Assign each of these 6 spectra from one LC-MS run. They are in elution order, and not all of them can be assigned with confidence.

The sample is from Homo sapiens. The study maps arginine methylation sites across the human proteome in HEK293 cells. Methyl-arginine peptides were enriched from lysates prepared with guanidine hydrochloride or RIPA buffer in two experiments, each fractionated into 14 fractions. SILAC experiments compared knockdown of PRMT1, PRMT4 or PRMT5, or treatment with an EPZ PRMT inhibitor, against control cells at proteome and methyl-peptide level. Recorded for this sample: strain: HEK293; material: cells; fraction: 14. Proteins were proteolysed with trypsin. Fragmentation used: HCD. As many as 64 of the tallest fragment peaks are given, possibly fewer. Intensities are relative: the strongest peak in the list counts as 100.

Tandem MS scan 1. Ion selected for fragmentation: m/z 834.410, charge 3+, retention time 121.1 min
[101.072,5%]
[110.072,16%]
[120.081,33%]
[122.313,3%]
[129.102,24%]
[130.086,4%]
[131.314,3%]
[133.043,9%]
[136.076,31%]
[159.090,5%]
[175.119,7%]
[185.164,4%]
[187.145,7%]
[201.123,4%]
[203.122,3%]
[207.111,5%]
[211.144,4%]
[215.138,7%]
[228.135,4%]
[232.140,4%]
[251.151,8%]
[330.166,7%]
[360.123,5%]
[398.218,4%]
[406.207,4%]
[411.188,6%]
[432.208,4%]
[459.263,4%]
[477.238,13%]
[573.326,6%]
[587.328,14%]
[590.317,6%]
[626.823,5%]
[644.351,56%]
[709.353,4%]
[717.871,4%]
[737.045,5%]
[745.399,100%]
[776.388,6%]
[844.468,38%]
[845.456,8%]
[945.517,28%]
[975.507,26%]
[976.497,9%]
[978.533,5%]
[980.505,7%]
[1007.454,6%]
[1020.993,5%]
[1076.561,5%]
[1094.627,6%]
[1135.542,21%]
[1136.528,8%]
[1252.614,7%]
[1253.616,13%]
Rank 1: ITDFIKFDTGN[Deamidated]LC[Carbamidomethyl]MVTGGANLGR (prob. 0.90) / ITDFIKFDTGNLC[Carbamidomethyl]MVTGGANLGR selected as M+1 (prob. 0.10)
Calculated monoisotopic mass: 2500.2090 Da | Intensity explained: 60%
Annotated peaks for the leading candidate:
745.399  y8
644.351  y7
844.468  y9
120.081  immonium F
975.507  y10
1135.542  y11
587.328  y6
1253.616  b11
477.238  b4
133.043  immonium C(cam)
175.119  y1
980.505  b8
187.145  a2
215.138  b2
330.166  b3
590.317  b5
232.140  y2
228.135  internal-NL
459.263  y4
201.123  internal-VT

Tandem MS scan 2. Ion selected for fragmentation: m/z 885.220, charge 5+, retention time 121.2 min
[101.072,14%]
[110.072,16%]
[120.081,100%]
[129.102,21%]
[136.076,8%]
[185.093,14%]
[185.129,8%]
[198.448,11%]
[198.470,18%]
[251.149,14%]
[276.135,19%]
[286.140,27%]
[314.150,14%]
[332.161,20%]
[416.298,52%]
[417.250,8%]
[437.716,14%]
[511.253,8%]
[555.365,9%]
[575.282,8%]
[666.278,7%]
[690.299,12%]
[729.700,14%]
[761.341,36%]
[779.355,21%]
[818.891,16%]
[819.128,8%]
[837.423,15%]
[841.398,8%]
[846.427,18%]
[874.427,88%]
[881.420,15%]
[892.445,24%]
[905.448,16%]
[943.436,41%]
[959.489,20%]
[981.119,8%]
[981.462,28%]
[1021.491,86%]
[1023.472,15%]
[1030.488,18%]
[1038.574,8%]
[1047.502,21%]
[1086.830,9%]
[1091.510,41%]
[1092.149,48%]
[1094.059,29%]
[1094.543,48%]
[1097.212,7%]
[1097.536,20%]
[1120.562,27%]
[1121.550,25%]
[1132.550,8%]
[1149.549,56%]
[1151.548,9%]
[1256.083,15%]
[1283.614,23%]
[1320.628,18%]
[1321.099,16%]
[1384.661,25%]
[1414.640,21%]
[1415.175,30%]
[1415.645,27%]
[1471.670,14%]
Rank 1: FRC[Carbamidomethyl]PEALFQPSFLGMESC[Carbamidomethyl]GIHETTFNSIMKC[Carbamidomethyl]DVDIRK selected as M+1 (prob. 0.90)
Calculated monoisotopic mass: 4420.0571 Da | Intensity explained: 60%
Annotated peaks:
120.081  immonium F
874.427  b7
1021.491  b8
1149.549  b9
416.298  y3
1091.510  y28^3+
943.436  y24^3+
761.341  b6
981.462  y25^3+ M+1
1121.550  a9
1047.502  y17^2+
129.102  y1-18
1414.640  y24^2+
332.161  internal-PSF
276.135  internal-FQ
1320.628  y22^2+
846.427  a7
110.072  immonium H
905.448  y7
881.420  prec-18^5+
1256.083  y21^2+
101.072  immonium Q
314.150  internal-PSF-18
437.716  b7^2+
251.149  internal-IH
185.093  internal-PS
690.299  b5
575.282  b9^2+
1132.550  y19^2+
511.253  b8^2+
981.119  y25^3+
185.129  internal-AL

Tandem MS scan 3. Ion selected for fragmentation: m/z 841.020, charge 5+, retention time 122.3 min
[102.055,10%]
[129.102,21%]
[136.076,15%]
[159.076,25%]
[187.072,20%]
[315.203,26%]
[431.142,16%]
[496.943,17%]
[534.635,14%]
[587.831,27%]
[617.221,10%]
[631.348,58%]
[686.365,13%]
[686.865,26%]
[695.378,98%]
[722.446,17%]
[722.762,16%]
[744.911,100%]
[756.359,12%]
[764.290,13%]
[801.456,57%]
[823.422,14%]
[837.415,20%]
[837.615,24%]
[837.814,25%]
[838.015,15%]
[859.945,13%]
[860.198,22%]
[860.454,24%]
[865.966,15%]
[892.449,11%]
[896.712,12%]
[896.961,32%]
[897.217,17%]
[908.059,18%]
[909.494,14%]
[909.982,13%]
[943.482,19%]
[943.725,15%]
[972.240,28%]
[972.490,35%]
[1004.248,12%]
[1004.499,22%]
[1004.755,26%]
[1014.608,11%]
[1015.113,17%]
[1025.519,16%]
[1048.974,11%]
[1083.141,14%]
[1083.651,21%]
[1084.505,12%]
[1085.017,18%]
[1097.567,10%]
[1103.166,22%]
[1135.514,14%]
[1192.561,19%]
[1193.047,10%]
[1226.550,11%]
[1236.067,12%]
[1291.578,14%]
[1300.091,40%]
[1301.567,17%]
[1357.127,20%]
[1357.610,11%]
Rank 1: DAEDWFFSKTEELNREVATNSELVQSGKSEISELRR selected as M+1 (prob. 0.70) / DAEDWFFSKTEELNREVATN[Deamidated]SELVQSGKSEISELRR (prob. 0.15)
Annotated peaks for the leading candidate:
744.911  y13^2+
695.378  y12^2+
631.348  y11^2+
801.456  y14^2+
1300.091  b22^2+
587.831  y10^2+
686.865  y12-17^2+
837.814  prec-17^5+ M+2
159.076  a2
837.615  prec-17^5+ M+1
837.415  prec-17^5+
187.072  b2
496.943  y13^3+
431.142  b4
838.015  prec-17^5+ M+3
1291.578  b22-17^2+
909.494  y16^2+
534.635  y14^3+
764.290  b6
686.365  y12-18^2+
1084.505  b18^2+
1048.974  b17^2+
1226.550  b21-18^2+
102.055  immonium E
617.221  b5

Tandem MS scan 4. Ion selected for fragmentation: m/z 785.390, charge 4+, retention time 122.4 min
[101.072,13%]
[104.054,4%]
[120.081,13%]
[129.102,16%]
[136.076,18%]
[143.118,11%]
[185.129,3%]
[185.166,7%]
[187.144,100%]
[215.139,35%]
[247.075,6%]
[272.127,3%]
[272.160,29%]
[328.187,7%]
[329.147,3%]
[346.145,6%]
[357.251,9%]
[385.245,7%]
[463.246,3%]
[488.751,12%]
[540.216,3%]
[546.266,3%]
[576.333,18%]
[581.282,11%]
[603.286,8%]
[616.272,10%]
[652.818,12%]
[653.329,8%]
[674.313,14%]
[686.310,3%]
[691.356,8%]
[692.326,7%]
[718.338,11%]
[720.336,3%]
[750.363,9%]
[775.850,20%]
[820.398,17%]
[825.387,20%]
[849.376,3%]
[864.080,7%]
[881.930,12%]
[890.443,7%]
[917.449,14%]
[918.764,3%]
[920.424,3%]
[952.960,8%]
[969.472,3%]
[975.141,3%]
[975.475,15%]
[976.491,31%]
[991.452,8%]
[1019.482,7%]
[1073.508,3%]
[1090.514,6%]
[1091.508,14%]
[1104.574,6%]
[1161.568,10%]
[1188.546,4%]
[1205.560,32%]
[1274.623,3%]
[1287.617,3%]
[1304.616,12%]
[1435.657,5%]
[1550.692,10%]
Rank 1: TLGLYGKDQQEAALVDMVNDGVEDLRC[Carbamidomethyl]K selected as M+1 (prob. 0.85)
Calculated monoisotopic mass: 3136.5169 Da | Intensity explained: 79%
Annotated peaks:
187.144  a2
215.139  b2
1205.560  y10
976.491  b9
272.160  b3
775.850  y13^2+
825.387  y14^2+
576.333  y4
136.076  immonium Y
820.398  y6
129.102  y1-18
975.475  y26^3+ M+1
1091.508  y9
917.449  b17^2+
101.072  immonium Q
488.751  b9^2+
652.818  b12^2+
1304.616  y11
881.930  y15^2+
718.338  y12^2+
1550.692  y13
357.251  a4
691.356  y5
603.286  y10^2+
952.960  y17^2+
385.245  b4
328.187  internal-LVD
864.080  y23^3+
346.145  internal-VDM
247.075  internal-DM
1104.574  b10
1435.657  y12
104.054  immonium M
1188.546  y10-17
546.266  y9^2+
1287.617  b12-17
272.127  internal-EAA
185.129  internal-AL
329.147  internal-QEA
975.141  y26^3+
1073.508  y9-18
463.246  y3

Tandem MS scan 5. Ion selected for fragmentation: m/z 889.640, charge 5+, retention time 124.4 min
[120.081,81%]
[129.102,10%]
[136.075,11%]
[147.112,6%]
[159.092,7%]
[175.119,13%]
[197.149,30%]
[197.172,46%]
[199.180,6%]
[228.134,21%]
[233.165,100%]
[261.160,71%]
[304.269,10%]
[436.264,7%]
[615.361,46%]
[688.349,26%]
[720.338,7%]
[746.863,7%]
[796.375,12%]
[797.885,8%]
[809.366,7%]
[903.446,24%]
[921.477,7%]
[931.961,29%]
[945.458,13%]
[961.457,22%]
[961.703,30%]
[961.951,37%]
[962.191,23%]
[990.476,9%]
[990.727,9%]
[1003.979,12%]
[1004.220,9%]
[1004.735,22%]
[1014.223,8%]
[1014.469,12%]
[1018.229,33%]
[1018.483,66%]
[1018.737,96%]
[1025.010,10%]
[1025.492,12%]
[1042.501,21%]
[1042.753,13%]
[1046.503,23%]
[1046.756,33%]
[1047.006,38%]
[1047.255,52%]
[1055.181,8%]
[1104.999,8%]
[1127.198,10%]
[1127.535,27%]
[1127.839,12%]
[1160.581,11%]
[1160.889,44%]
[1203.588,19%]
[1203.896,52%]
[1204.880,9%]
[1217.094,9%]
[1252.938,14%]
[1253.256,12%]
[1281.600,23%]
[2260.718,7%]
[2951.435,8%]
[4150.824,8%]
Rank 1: LFIGGLSFETTDESLRSHFEQWGTLTDC[Carbamidomethyl]VVMRDPNTKR selected as M+1 (prob. 0.85) / LFIGGLSFETTDESLRSHFEQ[Deamidated]WGTLTDC[Carbamidomethyl]VVMRDPNTKR (prob. 0.05)
Calculated monoisotopic mass: 4442.1424 Da | Intensity explained: 33%
Annotated peaks for the leading candidate:
233.165  a2
120.081  immonium F
261.160  b2
615.361  y5
931.961  y16^2+
688.349  y11^2+
903.446  y15^2+
1281.600  y32^3+
228.134  internal-IGG
1203.588  y30^3+
175.119  y1
796.375  y13^2+
1025.010  y17^2+
159.092  immonium W

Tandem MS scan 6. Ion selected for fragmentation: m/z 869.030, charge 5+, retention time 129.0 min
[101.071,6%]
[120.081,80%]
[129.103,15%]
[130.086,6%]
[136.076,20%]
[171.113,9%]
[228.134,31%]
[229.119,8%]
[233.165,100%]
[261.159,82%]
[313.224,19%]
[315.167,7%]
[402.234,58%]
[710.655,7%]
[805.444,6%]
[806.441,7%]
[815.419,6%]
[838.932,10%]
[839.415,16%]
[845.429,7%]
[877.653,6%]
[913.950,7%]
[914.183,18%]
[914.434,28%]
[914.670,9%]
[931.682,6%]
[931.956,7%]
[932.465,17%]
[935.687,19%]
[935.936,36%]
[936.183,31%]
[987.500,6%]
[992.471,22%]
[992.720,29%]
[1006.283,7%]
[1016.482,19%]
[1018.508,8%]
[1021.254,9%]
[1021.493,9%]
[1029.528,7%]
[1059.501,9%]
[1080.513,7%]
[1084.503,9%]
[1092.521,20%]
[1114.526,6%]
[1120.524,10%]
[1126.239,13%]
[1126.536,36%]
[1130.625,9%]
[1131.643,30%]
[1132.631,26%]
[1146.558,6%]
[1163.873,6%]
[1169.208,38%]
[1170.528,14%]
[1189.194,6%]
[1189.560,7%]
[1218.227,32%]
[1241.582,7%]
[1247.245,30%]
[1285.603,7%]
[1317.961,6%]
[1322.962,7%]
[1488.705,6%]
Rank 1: LFIGGLSFETTEESLRNYYEQWGKLTDC[Carbamidomethyl]VVMRDPASK selected as M+1 (prob. 0.75) / LFIGGLSFETTEESLRN[Deamidated]YYEQWGKLTDC[Carbamidomethyl]VVMRDPASK (prob. 0.10)
Annotated peaks for the leading candidate:
233.165  a2
261.159  b2
120.081  immonium F
402.234  y4
1169.208  y29^3+
1218.227  y30^3+
228.134  internal-IGG
1247.245  y31^3+
1092.521  y27^3+
136.076  immonium Y
932.465  y16^2+ M+1
129.103  y1-18
838.932  y15^2+
171.113  internal-IG
1029.528  b18^2+
315.167  internal-GGLS
931.956  y16^2+
1322.962  y34^3+
1146.558  b29^3+
987.500  y17-17^2+
101.071  immonium Q
130.086  y1-17